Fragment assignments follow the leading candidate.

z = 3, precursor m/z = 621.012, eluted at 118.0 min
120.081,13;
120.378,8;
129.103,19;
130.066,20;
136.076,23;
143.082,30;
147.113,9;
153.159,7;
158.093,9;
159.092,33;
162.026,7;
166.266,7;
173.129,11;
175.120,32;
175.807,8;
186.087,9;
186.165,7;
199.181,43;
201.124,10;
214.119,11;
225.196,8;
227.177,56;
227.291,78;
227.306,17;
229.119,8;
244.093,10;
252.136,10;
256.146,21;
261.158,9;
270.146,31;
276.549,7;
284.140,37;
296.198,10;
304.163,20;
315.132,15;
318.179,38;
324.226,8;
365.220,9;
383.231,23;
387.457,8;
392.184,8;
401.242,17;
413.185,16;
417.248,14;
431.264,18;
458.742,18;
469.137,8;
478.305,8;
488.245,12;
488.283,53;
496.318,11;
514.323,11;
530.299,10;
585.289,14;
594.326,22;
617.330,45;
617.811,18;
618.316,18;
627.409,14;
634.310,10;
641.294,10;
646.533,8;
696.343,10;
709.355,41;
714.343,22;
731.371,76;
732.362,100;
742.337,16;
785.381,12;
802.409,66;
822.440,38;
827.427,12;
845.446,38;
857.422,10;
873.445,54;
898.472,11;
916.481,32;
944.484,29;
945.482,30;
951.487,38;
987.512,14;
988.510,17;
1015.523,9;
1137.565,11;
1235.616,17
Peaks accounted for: 147.113 is y_1, 261.158 is y_2, 318.179 is y_3, 431.264 is y_4, 594.326 is y_5, 709.355 is y_6, 822.440 is y_7, 951.487 is y_8, 1137.565 is y_9, 617.811 is y_10++, 227.177 is b_2, 514.323 is b_5, 627.409 is b_6, 129.103 is y_1-H2O, 496.318 is b_5-H2O, 199.181 is a_2, 392.184 is int. IDY, 401.242 is int. LISS, 413.185 is int. PWE, 641.294 is int. PWEID, 136.076 is imm(Y), 159.092 is imm(W), 618.316 is y_10++ isotope
Proposed peptide: ILISSLPWEIDYLGNK
Est. probability: 90%
Modified residues: none | Chemical formula: C88H137N19O25 | Calculated monoisotopic mass: 1860.0033 Da | Intensity explained: 29% | Bond coverage: 12 of 15 | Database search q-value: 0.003 | Observed mass: 1860.014 Da | Order not shown by the fragments: I3-S5

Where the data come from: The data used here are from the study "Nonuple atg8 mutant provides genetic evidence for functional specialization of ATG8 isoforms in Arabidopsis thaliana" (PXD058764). The biological material was derived from Arabidopsis thaliana. Sample conditions: strain: Col-0; material: seedlings, 7-day-old; extract: streptavidin pull-down of biotinylated proteins, on-bead trypsin digest. The protein sample was treated with trypsin for digestion. Instrument: Orbitrap Exploris 480, HCD.